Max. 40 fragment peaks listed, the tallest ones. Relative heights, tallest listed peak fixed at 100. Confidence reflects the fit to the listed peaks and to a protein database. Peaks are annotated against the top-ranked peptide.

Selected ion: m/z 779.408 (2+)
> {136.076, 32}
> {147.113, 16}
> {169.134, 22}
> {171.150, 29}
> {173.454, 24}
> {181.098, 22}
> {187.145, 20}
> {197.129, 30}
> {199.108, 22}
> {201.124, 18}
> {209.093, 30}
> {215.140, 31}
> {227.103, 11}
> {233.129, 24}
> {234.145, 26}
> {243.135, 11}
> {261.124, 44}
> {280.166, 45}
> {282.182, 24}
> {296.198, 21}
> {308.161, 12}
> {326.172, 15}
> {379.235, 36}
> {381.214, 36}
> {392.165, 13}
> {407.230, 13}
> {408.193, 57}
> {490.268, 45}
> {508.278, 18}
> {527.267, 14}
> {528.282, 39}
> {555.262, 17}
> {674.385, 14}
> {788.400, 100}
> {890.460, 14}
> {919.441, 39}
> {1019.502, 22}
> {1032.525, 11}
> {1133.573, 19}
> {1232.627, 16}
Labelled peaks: 147.113 (y1+ +K) | 234.145 (y2+ +S) | 381.214 (y3+ +F) | 528.282 (y4+ +F) | 788.400 (y6+ +PY) | 919.441 (y7+ +M) | 1032.525 (y8+ +I) | 1133.573 (y9+ +T) | 227.103 (b2+ +EP) | 326.172 (b3+ +V) | 209.093 (b2-H2O+) | 308.161 (b3-H2O+) | 407.230 (b4-H2O+) | 508.278 (b5-H2O+) | 199.108 (a2+) | 169.134 (int. PV-CO) | 187.145 (int. TI-CO) | 197.129 (int. PV) | 201.124 (int. VT) | 215.140 (int. TI) | 233.129 (int. PY-CO) | 261.124 (int. PY) | 296.198 (int. PVV) | 392.165 (int. MPY) | 408.193 (int. PYF) | 555.262 (int. PYFF) | 136.076 (imm Y)
First choice: EPVVTIMPYFFSK
Reliability: 99%
Formula: C76H112N14O19S
Calculated monoisotopic mass: 1556.7949 Da
Intensity explained: 70%
Backbone bonds with an ion: 10 of 12
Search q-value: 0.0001
Organism: Fusobacterium nucleatum
Measured neutral mass: 1556.801 Da

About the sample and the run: Derived from Fusobacterium nucleatum subsp. nucleatum ATCC 23726. Sample conditions: strain: ATCC 23726; material: cells; genome: NZ_CP028109.1. Protease: trypsin. Acquisition details: instrument Orbitrap Fusion, fragmentation HCD.